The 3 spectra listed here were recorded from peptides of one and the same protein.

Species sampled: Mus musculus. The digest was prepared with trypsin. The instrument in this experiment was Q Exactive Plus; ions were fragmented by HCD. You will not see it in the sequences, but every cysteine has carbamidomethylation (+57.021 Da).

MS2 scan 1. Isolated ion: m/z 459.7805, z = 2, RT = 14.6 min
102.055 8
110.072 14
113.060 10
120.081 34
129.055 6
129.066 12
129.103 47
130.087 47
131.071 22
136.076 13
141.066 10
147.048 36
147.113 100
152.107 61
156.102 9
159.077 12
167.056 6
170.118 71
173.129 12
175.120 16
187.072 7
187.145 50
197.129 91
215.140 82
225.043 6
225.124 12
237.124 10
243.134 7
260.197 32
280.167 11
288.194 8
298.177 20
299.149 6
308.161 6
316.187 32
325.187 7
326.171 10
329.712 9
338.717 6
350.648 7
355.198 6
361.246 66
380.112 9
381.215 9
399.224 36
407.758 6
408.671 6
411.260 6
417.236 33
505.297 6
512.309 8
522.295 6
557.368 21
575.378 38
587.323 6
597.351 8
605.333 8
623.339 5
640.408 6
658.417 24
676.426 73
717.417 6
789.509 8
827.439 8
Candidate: ELTK[hydroxyisobutyryl]TIK
Estimated confidence: high
Peak identities: 147.113: y1, 260.197: y2, 361.246: y3, 575.378: y4, 288.194: y4++, 676.426: y5, 338.717: y5++, 789.509: y6, 243.134: b2, 129.103: y1-H2O, 130.087: y1-NH3, 557.368: y4-H2O, 658.417: y5-H2O, 329.712: y5-H2O++, 225.124: b2-H2O, 326.171: b3-H2O, 102.055: a1, 215.140: a2, 316.187: a3, 399.224: int TK[hydroxyisobutyryl]T-H2O, 417.236: int TK[hydroxyisobutyryl]T

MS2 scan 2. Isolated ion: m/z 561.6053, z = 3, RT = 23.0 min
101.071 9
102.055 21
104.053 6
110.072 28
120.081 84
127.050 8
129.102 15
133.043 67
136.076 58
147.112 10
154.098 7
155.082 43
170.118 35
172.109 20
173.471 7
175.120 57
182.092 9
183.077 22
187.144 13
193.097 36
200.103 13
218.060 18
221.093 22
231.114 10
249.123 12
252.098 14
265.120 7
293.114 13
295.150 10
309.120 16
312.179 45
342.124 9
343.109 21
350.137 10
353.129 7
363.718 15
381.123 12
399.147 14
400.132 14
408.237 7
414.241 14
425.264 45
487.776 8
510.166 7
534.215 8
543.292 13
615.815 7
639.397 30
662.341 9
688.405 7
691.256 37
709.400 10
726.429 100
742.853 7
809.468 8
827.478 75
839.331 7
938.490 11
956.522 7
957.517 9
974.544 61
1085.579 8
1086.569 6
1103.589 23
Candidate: QACGYEFTSK[hydroxyisobutyryl]LHR
Estimated confidence: high
Peak identities: 175.120: y1, 312.179: y2, 425.264: y3, 639.397: y4, 726.429: y5, 363.718: y5++, 827.478: y6, 414.241: y6++, 974.544: y7, 487.776: y7++, 1103.589: y8, 662.341: y10++, 200.103: b2, 295.150: y2-NH3, 408.237: y3-NH3, 709.400: y5-NH3, 809.468: y6-H2O, 957.517: y7-NH3, 1085.579: y8-H2O, 1086.569: y8-NH3, 543.292: y8-H2O++, 182.092: b2-H2O, 183.077: b2-NH3, 342.124: b3-H2O, 343.109: b3-NH3, 399.147: b4-H2O, 400.132: b4-NH3, 691.256: b6-H2O, 101.071: a1, 172.109: a2, 193.097: int GY-CO, 218.060: int CG, 221.093: int GY, 231.114: int FT-H2O, 249.123: int FT, 265.120: int YE-CO, 293.114: int YE, 350.137: int GYE, 381.123: int CGY, 510.166: int CGYE, 102.055: imm. E, 110.072: imm. H, 120.081: imm. F, 133.043: imm. C(cam), 136.076: imm. Y

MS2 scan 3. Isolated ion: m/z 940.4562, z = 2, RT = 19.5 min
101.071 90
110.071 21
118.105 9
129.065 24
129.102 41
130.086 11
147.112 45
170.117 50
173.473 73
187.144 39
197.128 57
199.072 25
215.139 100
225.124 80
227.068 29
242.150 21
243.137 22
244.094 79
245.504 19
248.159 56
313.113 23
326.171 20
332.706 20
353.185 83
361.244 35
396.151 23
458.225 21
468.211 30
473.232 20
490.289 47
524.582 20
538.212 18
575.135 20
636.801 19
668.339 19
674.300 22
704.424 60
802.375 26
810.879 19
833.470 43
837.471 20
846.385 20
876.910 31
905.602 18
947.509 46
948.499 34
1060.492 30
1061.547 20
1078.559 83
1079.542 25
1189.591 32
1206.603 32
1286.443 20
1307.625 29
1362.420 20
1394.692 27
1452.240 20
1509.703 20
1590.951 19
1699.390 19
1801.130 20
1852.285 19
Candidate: ELQDSTQMNEK[hydroxyisobutyryl]ELTK
Estimated confidence: high
Peak identities: 147.112: y1, 248.159: y2, 361.244: y3, 490.289: y4, 704.424: y5, 833.470: y6, 947.509: y7, 1078.559: y8, 1206.603: y9, 1307.625: y10, 1394.692: y11, 1509.703: y12, 243.137: b2, 674.300: b6, 129.102: y1-H2O, 130.086: y1-NH3, 1189.591: y9-NH3, 810.879: y13-NH3++, 225.124: b2-H2O, 353.185: b3-H2O, 468.211: b4-H2O, 215.139: a2, 242.150: int LQ, 244.094: int QD, 458.225: int NEK[hydroxyisobutyryl], 101.071: imm. Q

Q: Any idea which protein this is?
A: Cullin-2 (Cul2, Q9D4H8).

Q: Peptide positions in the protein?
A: QACGYEFTSKLHR (463-475), ELQDSTQMNEKELTK (598-612), ELTKTIK (609-615).

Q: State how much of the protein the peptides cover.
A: covered=31; length=745 residues; coverage=4%